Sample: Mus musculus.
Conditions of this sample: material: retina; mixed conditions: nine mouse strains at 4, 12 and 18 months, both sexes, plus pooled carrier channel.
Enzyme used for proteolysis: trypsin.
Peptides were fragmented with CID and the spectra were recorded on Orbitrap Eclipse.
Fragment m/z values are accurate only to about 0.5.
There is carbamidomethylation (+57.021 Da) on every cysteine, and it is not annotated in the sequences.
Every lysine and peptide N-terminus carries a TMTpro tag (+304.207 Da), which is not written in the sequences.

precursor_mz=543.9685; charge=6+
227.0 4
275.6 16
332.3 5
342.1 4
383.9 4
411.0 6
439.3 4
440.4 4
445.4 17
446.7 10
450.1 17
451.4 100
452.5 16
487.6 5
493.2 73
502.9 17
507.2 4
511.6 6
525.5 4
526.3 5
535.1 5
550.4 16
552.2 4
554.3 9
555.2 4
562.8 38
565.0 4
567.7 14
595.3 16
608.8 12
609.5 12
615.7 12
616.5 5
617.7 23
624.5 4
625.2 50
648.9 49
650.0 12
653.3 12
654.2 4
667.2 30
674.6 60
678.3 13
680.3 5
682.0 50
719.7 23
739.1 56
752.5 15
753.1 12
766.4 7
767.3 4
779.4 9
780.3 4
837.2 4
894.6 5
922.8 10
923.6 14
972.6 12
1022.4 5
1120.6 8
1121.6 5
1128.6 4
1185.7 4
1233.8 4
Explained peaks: 451.4 y1 +K; 550.4 y2 +V; 275.6 y2++; 332.3 y3++ +L; 445.4 y5++ +PE; 502.9 y6++ +D; 608.8 y8++ +LV; 1120.6 b7; 625.2 b8++ +Q; 674.6 b9++ +V; 739.1 b10++ +E; 837.2 b12++ +PV; 894.6 b13++ +D; 922.8 b14++ +G; 972.6 b15++ +V; 1185.7 b19++; 779.4 b4-H2O; 452.5 y1 isotope; 780.3 b4-H2O isotope; 1121.6 b7 isotope
Candidates:
1) DYVDHVSQVEPVDGVVLVDPELVK	99%
Modified residues: only the fixed ones | Elemental formula: C135[13C]14H238N30[15N]4O46 | Theoretical neutral mass: 3257.7681 Da | Precursor mass error: -0.2 ppm | Cleavages seen: 14 of 23 | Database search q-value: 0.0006 | Source protein: S-arrestin (Sag, P20443) | Measured neutral mass: 3257.767 Da